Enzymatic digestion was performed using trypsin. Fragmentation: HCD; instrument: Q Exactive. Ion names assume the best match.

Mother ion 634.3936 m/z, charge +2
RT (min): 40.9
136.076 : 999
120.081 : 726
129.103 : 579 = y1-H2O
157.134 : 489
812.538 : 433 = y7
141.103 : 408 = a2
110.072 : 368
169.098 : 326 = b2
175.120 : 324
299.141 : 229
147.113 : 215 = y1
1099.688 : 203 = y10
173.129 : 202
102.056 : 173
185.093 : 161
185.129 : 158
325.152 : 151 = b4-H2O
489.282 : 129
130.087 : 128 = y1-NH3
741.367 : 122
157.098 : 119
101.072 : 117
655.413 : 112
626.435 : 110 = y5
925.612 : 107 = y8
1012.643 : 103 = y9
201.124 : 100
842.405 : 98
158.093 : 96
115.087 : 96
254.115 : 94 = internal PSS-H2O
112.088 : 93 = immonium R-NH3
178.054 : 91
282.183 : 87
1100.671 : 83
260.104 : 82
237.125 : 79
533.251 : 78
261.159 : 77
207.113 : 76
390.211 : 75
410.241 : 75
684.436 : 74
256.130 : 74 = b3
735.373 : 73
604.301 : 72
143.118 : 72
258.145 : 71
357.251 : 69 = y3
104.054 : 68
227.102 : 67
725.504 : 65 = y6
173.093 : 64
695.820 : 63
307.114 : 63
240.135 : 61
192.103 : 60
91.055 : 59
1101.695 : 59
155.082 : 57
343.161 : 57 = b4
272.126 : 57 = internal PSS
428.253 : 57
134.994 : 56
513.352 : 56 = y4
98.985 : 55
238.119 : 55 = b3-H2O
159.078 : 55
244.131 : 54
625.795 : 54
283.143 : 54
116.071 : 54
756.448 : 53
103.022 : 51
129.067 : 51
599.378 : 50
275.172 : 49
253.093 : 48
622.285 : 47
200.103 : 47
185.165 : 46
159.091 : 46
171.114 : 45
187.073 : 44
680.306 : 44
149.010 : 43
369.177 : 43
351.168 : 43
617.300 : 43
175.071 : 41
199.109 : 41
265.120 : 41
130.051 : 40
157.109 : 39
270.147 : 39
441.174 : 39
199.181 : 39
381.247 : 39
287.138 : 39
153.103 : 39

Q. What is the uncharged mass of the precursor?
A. A neutral mass of 1266.773 Da follows from (m/z − 1.00728) × 2.

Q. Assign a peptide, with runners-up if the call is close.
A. APSSISVIRPLK [0.99]

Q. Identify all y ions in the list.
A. y1, y3, y4, y5, y6, y7, y8, y9 and y10.

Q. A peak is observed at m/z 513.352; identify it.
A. The peak at m/z 513.352 is the ion y4, which here means the last 4 residues (RPLK), charge 1+.